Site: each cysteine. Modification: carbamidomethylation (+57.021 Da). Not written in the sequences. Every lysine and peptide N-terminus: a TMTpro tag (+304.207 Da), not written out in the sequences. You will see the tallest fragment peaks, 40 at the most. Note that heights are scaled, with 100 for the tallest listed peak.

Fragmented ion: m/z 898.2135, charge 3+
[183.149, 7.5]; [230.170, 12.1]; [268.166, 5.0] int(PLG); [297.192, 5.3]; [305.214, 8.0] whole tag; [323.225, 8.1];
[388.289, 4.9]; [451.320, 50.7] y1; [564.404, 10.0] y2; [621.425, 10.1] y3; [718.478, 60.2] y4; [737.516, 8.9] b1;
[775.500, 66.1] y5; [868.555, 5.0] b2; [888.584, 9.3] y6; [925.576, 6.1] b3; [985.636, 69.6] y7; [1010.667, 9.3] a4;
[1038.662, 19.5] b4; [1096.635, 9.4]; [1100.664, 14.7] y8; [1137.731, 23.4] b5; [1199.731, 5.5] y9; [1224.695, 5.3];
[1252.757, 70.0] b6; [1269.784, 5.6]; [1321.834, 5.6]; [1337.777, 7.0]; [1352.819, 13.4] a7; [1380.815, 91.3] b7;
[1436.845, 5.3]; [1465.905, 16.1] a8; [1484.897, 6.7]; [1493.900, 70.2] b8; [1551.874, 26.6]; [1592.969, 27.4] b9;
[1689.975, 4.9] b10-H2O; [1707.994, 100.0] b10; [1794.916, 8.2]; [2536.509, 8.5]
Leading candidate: KMGLVDQLVDPLGPGIK
Probability: 99%
Lower-ranked matches: none
Modified residues: only the fixed ones; Molecular formula: C104[13C]21H213N23[15N]6O32S; Calculated mass: 2691.6179 Da; Intensity explained: 86%; Bonds covered: 16 of 16; Protein match: Trifunctional enzyme subunit alpha, mitochondrial (HADHA, A0A9F2NGY9); Residues: 220-236

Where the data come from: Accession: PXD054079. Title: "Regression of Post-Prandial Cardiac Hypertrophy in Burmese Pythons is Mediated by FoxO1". Sampled organism(s): Python bivittatus. Sample details: material: heart ventricle tissue; mixed: pooled feeding timepoints (TMT multiplex). Digestion enzyme: trypsin. Acquisition instrument: Q Exactive HF-X. Multiply charged fragments may be listed at their singly charged m/z, since the data were charge-deconvoluted.